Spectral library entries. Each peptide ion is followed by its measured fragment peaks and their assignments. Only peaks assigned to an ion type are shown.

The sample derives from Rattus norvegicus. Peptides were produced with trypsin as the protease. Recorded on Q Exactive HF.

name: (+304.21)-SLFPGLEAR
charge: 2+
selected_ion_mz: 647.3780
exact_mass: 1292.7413
mass_to_charge: [112.0869,120.0807,158.0924,175.1189,229.1295,246.1560,268.1655,305.2144,392.2465,397.2079,468.2454,477.3357,505.3305,624.4042,625.3304,638.3754,642.3568,652.3989,772.3984,789.4246,806.4728,891.5607,902.5090,919.5570,1048.6006,1293.7479]
y: [20,54,38,155,31,237,22,68,72,51,25,19,100,44,96,17,130,232,28,71,118,19,57,46,69,999]
label: ["immonium R-NH3","immonium F","y1-NH3","y1","y2-NH3","y2","PGL internal","intact tag","b1","PGLE internal","PGLEA internal","a2","b2","a3","y6-NH3","prec-H2O++","y6","b3","y7-NH3","y7","b5","a6","y8","b6","b7","prec"]
Posterior probability: 0.99

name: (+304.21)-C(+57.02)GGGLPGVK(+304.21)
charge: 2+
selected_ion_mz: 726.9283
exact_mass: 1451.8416
mass_to_charge: [305.2144,437.2510,451.3198,465.2448,522.2661,550.3881,579.2878,607.4097,636.3095,704.4626,717.9226,721.3987,749.3935,817.5465,874.5684,903.4678,931.5898,974.5421,988.6113,1002.5365,1452.8483]
y: [63,22,173,71,27,33,31,30,188,688,15,194,452,35,22,76,23,41,70,111,999]
label: ["intact tag","a1","y1","b1","b2","y2","b3","y3","b4","y4","prec-H2O++","a5","b5","y5","y6","b7","y7","a8","y8","b8","prec"]
Posterior probability: 0.99

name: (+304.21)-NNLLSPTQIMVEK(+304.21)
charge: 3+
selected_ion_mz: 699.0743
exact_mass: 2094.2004
mass_to_charge: [171.1126,181.0970,185.0919,199.1075,230.1134,268.1290,286.1395,305.2143,309.1558,327.1661,414.1980,419.2571,440.2505,451.3196,533.3001,562.3521,580.3619,618.3885,646.3841,679.4310,731.4734,759.4680,810.4705,818.5056,828.4895,829.4794,846.4996,923.5550,1026.5898,1044.6010,1154.6490,1172.6584,1285.7419]
y: [39,64,29,50,26,55,22,64,139,242,72,38,53,340,213,67,503,69,406,387,48,654,425,59,137,37,999,111,73,95,62,111,87]
label: ["PT-CO internal","PT-H2O internal","SP internal","PT internal","TQ internal","SPT-H2O internal","SPT internal","intact tag","PTQ-H2O internal","PTQ internal","SPTQ internal","b1","PTQI internal","y1","b2","y2-H2O","y2","a3","b3","y3","a4","b4","y4","a5","b5-H2O","b5-NH3","b5","y5","b7-H2O","b7","b8-H2O","b8","b9"]
Posterior probability: 0.99

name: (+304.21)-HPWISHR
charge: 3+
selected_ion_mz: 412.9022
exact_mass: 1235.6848
mass_to_charge: [110.0711,112.0866,157.1081,158.0923,159.0915,175.1188,197.1030,207.0875,221.6401,225.0981,256.1444,270.1663,284.1393,295.1510,305.2142,312.1776,338.1813,381.1990,382.1829,397.2233,399.2095,442.2728,484.2561,494.2826,495.2663,512.2933,539.3268,621.3140,680.3622,681.3454,697.4097,698.3727,725.4048,777.4167,778.3983,795.4249,1236.6936]
y: [344,23,15,63,114,391,19,15,130,77,396,42,317,73,259,70,26,15,122,16,428,912,13,40,75,860,13,15,22,151,192,999,71,13,38,555,26]
label: ["immonium H","immonium R-NH3","y1-H2O","y1-NH3","immonium W","y1","SH-CO internal","SH-H2O internal","b1++","SH internal","PW-CO internal","b2++","PW internal","y2-NH3","intact tag","y2","ISH internal","y3-H2O","y3-NH3","PWI internal","y3","b1","PWIS internal","y4-H2O","y4-NH3","y4","b2","PWISH internal","y5-H2O","y5-NH3","a3","y5","b3","y6-H2O","y6-NH3","y6","prec"]
Posterior probability: 0.99

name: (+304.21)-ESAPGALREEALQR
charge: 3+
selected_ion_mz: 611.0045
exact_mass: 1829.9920
mass_to_charge: [112.0868,158.0923,175.1188,226.1185,286.1509,434.2569,487.2984,521.2885,564.3314,592.3265,616.3401,727.3727,745.3834,746.3986,817.4357,884.4562,997.5419,1068.5829,1125.6002,1197.6527,1222.6527,1239.6797,1293.6899,1310.7180,1316.7134,1344.7076,1380.7209,1387.7476,1397.7487,1415.7435,1500.8340,1528.8282,1830.9968]
y: [14,15,127,13,17,20,51,23,14,71,36,13,49,35,36,43,30,15,37,15,171,65,23,28,16,55,36,17,129,83,34,84,999]
label: ["immonium R-NH3","y1-NH3","y1","APG internal","y2-NH3","b1","y4","b2","a3","b3","y5","y6-H2O","y6","b5","b6","y7-NH3","y8-NH3","y9-NH3","y10-NH3","b9-H2O","y11-NH3","y11","y12-NH3","y12","a10","b10","y13-NH3","a11","y13","b11","a12","b12","prec"]
Posterior probability: 0.99

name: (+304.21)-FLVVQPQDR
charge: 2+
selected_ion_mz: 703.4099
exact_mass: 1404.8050
mass_to_charge: [112.0869,120.0808,158.0924,175.1189,305.2145,341.1453,424.2882,452.2828,498.2309,515.2574,565.3669,626.2892,636.4404,643.3170,664.4357,742.3848,763.5044,841.4528,863.5685,891.5623,954.5370,1405.8134]
y: [16,25,16,230,61,26,39,131,107,95,114,21,17,33,167,82,121,82,15,104,133,999]
label: ["immonium R-NH3","immonium F","y1-NH3","y1","intact tag","PQD internal","a1","b1","y4-NH3","y4","b2","y5-NH3","a3","y5","b3","y6","b4","y7","a5","b5","y8","prec"]
Posterior probability: 0.99